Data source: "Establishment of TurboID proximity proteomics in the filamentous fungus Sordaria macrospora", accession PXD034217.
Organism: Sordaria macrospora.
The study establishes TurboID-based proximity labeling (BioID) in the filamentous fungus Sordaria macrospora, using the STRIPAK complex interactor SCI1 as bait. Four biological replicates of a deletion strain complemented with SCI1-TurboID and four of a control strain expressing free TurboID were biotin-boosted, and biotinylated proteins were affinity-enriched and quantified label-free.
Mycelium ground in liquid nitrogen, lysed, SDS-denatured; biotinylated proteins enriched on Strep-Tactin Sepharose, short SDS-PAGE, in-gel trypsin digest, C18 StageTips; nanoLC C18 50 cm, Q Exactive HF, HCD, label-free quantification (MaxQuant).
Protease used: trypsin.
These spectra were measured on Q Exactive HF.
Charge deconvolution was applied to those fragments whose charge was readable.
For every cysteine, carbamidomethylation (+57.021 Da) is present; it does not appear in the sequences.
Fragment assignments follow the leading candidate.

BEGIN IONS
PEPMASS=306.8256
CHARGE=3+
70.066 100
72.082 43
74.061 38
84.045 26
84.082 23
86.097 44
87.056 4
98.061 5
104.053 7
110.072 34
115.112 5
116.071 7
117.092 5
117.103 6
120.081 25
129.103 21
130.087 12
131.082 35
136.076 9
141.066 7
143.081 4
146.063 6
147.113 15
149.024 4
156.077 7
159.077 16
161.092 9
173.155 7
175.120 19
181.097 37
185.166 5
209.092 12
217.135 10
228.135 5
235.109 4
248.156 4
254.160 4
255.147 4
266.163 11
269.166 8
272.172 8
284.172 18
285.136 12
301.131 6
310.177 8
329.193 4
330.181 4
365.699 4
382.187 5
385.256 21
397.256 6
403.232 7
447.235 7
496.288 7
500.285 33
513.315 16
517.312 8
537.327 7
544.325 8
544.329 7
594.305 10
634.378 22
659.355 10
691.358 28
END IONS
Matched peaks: 74.061 y1^2+, 84.082 Imm-K-NH3, 86.097 Imm-L/I, 110.072 Imm-H, 120.081 Imm-F, 129.103 y1-H2O, 130.087 y1-NH3, 147.113 y1, 161.092 a2, 266.163 y2-H2O, 284.172 y2, 330.181 y5^2+, 365.699 y6^2+, 397.256 y3, 544.325 y4, 659.355 y5
Candidate sequences:
#1 TSADFLHK	90%
PTMs: none; Molecular formula: C41H63N11O13; Precursor error: -6.2 ppm; Matched intensity: 31%; Cleavages seen: 6 of 7; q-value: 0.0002; Organism: Sordaria macrospora; Precursor neutral mass: 917.455 Da; Order taken from the database: T1-S2